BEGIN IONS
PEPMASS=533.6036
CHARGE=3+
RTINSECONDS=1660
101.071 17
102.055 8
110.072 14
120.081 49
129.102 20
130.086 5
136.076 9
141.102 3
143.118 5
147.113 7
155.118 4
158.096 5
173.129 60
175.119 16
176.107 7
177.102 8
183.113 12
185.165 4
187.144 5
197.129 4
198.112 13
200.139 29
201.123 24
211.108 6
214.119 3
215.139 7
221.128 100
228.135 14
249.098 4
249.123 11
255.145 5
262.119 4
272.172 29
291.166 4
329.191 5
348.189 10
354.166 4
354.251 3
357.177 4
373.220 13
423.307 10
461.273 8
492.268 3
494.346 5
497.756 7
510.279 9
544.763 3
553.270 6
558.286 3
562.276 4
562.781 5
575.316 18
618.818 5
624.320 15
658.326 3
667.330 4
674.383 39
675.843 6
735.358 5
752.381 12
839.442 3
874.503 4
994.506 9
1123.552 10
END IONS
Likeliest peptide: TFNLEK(+114.03)QNHTPR - fairly confident, 90%
Mods: glutarylation on K6
Molecular formula: C69H107N21O23
Precursor error: +2.6 ppm
Backbone bonds with an ion: 10 of 11
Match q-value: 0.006
Source protein: Non-POU domain-containing octamer-binding protein (NONO, Q15233)
Residues: 6-17
Organism: Homo sapiens
Neutral mass: 1597.789 Da
Annotated peaks: y1 (175.119), y2 (272.172), y3 (373.220), y4 (510.279), y5 (624.320), y6 (752.381), y7 (994.506), y7++ (497.756), y8 (1123.552), y8++ (562.276), y9++ (618.818), y10++ (675.843), b2 (249.123), y2-NH3 (255.145), y4-H2O (492.268), y6-NH3 (735.358), y8-H2O++ (553.270), y10-NH3++ (667.330), a2 (221.128), int. NL-CO (200.139), int. NL (228.135), int. FN (262.119), int. NLE (357.177), Imm-Q (101.071), Imm-E (102.055), Imm-H (110.072), Imm-F (120.081), y8++ isotope (562.781)

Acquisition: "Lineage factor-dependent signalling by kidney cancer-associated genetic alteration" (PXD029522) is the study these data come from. The sample under study is from Homo sapiens. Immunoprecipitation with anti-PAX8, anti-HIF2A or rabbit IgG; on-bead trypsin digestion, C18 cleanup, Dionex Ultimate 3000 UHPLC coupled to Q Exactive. Experimental condition: material: cells; health: clear cell renal cell carcinoma; treatment: anti-HIF2A pull-down. Digestion enzyme: trypsin. Acquisition details: instrument Q Exactive, fragmentation HCD.